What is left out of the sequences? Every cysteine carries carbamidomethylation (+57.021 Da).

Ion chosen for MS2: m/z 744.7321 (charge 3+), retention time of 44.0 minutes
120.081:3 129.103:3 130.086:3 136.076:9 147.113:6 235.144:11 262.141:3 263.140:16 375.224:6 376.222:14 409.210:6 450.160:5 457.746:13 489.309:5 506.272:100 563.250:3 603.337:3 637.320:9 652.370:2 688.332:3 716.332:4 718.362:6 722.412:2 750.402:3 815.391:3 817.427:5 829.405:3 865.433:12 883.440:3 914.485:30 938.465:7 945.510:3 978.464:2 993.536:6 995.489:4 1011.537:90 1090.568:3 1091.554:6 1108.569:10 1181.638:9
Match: VYLIYGNDLGLPPVDLDLDK
Assignment confidence: 99%
Molecular formula: C104H162N22O32; Calculated monoisotopic mass: 2231.1726 Da; Error: +0.9 ppm; Share of listed intensity explained: 86%; Bonds covered: 15 of 19
Marked peaks: 129.103 -> y1-H2O | 130.086 -> y1-NH3 | 136.076 -> imm. Y | 147.113 -> y1 | 235.144 -> a2 | 262.141 -> y2 | 263.140 -> b2 | 375.224 -> y3 | 376.222 -> b3 | 409.210 -> int. PPVD | 450.160 -> int. YGND | 457.746 -> y8 2+ | 489.309 -> b4 | 506.272 -> y9 2+ | 603.337 -> y5 | 637.320 -> int. PPVDLD | 652.370 -> b5 | 718.362 -> y6 | 817.427 -> y7 | 914.485 -> y8 | 938.465 -> b8 | 1011.537 -> y9 | 1090.568 -> b10-H2O | 1108.569 -> b10 | 1181.638 -> y11

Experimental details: The material is from Homo sapiens. Experimental condition: material: saliva; clinical group: healthy. The peptides come from proteins digested with trypsin. The fragmentation method was HCD.